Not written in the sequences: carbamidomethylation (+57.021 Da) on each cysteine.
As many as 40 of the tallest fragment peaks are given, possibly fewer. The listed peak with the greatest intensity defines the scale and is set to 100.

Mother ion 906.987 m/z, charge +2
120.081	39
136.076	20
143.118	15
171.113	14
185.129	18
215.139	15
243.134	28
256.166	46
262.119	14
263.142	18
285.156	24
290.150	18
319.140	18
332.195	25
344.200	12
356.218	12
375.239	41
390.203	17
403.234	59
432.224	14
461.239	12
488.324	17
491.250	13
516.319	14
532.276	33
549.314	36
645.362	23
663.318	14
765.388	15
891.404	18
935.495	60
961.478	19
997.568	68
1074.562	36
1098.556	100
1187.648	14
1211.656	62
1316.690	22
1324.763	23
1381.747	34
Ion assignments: 549.314 -> y5, 765.388 -> y7 +TD, 1098.556 -> y10 +YGL, 1381.747 -> y13 +GLI, 171.113 -> b2 +AV, 285.156 -> b3 +N, 432.224 -> b4 +F, 935.495 -> b9, 143.118 -> a2, 319.140 -> NFG internal, 120.081 -> Imm-F, 136.076 -> Imm-Y
Top hit: AVNFGLIYGLTDFGLGR
Certainty: confident
Alternatives: n/a
PTMs: none
Elemental formula: C85H129N21O23
Share of listed intensity explained: 35%
Order not shown by the fragments: A1-V2, G5-I7, Y8-G9, T11-D12, F13-R17
Probable co-eluting peptide: TFYHPTTLLIEIADTLSDEEVQGK (3+, m/z 907.46): 332.195 -> y3, 891.404 -> y8, 961.478 -> b8, 1074.562 -> b9, 1187.648 -> b10, 1316.690 -> b11

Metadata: Cleavage enzyme: trypsin. Acquisition: HCD on Orbitrap Exploris 480.